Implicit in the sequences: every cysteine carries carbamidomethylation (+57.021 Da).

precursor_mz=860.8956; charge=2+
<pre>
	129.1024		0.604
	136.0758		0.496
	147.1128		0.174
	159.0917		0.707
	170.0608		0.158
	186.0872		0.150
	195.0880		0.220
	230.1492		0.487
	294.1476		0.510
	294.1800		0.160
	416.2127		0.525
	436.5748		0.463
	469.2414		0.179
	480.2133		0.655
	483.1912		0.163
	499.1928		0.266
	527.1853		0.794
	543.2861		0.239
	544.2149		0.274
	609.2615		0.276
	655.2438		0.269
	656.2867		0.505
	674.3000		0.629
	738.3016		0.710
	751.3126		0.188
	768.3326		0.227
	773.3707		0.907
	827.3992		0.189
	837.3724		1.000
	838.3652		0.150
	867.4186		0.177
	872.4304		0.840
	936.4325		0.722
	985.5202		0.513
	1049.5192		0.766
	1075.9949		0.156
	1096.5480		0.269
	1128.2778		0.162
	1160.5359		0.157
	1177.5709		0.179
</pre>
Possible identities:
  GDANWQLVVEEGEM[Oxidation]K - 99%
Formula: C73H113N19O27S
Precursor error: -0.4 ppm
Intensity explained: 74%
Residues whose order the peaks leave open: G1-W5, G12-E13
Interpreted peaks: y7+ (837.37) | y7-CH4SO+ (773.37) | y8-CH4SO+ (872.43) | b5-NH3+ (527.19) | y9+ (1049.52) | y8+ (936.43) | y6+ (738.30) | Imm-W (159.09) | y4+ (480.21) | y6-CH4SO+ (674.30) | y1-H2O+ (129.10) | y4-CH4SO+ (416.21) | y9-CH4SO+ (985.52) | y2+ (294.15) | y2-CH4SO+ (230.15) | y5+ (609.26) | b5+ (544.21) | b6-NH3+ (655.24) | b7-NH3+ (768.33) | y10+ (1177.57) | y1+ (147.11) | y10-NH3+ (1160.54) | int AN (186.09)

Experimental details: Source species: Homo sapiens. These are HCD spectra.